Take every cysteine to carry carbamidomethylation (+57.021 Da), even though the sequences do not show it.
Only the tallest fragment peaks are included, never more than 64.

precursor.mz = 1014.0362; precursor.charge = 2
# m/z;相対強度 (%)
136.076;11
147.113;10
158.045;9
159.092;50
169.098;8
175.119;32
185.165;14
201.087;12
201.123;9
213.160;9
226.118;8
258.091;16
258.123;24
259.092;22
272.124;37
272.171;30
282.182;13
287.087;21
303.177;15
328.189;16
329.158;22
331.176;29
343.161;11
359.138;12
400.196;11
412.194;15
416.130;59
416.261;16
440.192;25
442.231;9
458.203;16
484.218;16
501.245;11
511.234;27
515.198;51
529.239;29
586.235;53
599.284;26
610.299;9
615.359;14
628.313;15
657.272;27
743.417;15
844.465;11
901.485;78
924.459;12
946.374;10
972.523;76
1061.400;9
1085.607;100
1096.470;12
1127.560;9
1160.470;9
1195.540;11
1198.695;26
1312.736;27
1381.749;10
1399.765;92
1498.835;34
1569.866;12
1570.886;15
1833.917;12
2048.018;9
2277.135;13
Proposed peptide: EAAWAVSNILAGTQAQIQR
Reliability: secure, 99%
Also possible: none
Molecular formula: C88H143N27O28
Theoretical neutral mass: 2026.0596 Da
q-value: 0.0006
From protein: Importin subunit alpha (LOC118280503, A0A2H1VR97)
Location: 338-356
Taxon: Spodoptera frugiperda
Precursor neutral mass: 2026.058 Da
Residues whose order the peaks leave open: E1-A2, A15-Q16
Ion assignments:
159.092 → W immonium
175.119 → y1
201.087 → b2
258.123 → internal AW
272.124 → b3
303.177 → y2
329.158 → internal AAW
400.196 → internal AAWA
416.261 → y3
440.192 → b4-H2O
458.203 → b4
501.245 → a5
511.234 → b5-H2O
529.239 → b5
610.299 → b6-H2O
615.359 → y5
628.313 → b6
743.417 → y6
844.465 → y7
901.485 → y8
924.459 → b9-H2O
972.523 → y9
1085.607 → y10
1198.695 → y11
1312.736 → y12
1381.749 → y13-H2O
1399.765 → y13
1498.835 → y14
1569.866 → y15

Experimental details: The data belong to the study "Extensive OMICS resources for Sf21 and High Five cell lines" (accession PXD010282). Species listed for the study: Spodoptera frugiperda and Trichoplusia ni. Sample conditions: strain: Sf21; material: cells; extract: tryptic peptides, high pH reversed-phase prefractionated; method: MaxQuant Andromeda peak list, HCD FTMS. Digested with trypsin. Fragment peaks have been charge-reduced to 1+ wherever their charge could be determined.